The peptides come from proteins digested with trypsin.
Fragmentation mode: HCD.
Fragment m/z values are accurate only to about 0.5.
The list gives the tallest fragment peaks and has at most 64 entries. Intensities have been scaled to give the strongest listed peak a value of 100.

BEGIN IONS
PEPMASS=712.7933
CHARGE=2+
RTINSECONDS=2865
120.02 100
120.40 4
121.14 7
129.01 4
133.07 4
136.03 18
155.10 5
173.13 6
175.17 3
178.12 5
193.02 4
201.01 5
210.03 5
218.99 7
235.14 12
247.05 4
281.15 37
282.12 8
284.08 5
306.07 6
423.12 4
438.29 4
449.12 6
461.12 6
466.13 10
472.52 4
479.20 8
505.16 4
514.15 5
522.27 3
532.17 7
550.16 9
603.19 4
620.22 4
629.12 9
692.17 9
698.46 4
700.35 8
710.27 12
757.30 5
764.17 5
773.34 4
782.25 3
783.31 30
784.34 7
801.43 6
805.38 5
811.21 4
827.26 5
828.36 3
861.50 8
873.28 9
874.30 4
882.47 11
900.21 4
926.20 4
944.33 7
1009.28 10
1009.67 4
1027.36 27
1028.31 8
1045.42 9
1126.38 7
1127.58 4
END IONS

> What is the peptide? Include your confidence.
EDPHAC[Carbamidomethyl]YATVFD (confidence 99%)

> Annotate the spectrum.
[(281.15, "y2"), (479.20, "b4"), (550.16, "b5"), (710.27, "b6"), (873.28, "b7"), (944.33, "b8"), (1045.42, "b9"), (461.12, "b4-H2O"), (532.17, "b5-H2O"), (692.17, "b6-H2O"), (1027.36, "b9-H2O"), (1126.38, "b10-H2O"), (522.27, "a5"), (120.02, "F immonium"), (136.03, "Y immonium"), (874.30, "b7+i"), (1028.31, "b9-H2O+i")]